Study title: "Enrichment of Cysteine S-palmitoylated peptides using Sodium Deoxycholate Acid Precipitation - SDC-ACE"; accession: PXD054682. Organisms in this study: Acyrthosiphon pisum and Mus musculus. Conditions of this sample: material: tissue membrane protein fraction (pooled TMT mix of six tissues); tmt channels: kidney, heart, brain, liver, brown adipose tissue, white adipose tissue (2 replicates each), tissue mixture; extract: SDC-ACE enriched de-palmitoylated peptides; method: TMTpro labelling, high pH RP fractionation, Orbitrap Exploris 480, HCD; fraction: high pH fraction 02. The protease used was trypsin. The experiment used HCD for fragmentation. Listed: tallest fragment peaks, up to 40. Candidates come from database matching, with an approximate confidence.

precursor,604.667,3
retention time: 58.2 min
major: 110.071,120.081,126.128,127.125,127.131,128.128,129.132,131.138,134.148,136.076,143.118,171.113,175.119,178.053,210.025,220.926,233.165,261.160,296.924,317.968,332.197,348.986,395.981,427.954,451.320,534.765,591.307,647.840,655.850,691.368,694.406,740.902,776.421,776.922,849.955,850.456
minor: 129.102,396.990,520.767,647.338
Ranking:
- LFAVAPNRNLNEQGLR | 90%
Modifications: none | Molecular formula: C79H130N26O23 | Monoisotopic mass: 1810.9802 Da | Bond coverage: 6 of 15 | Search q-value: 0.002 | Protein match: Collagen alpha-2(VI) chain (Col6a2, Q02788) | Position in protein: 202-217 | Stretches of unproven order: P6-L15
Peak identities: F immonium 120.081; y1 175.119; a2 233.165; b2 261.160; b3 332.197; y11-NH3²⁺ 647.338; y11-NH3²⁺ M+1 647.840; y11²⁺ 655.850; y12²⁺ 691.368; y13²⁺ 740.902; y14²⁺ 776.421; y14²⁺ M+1 776.922; y15²⁺ 849.955; y15²⁺ M+1 850.456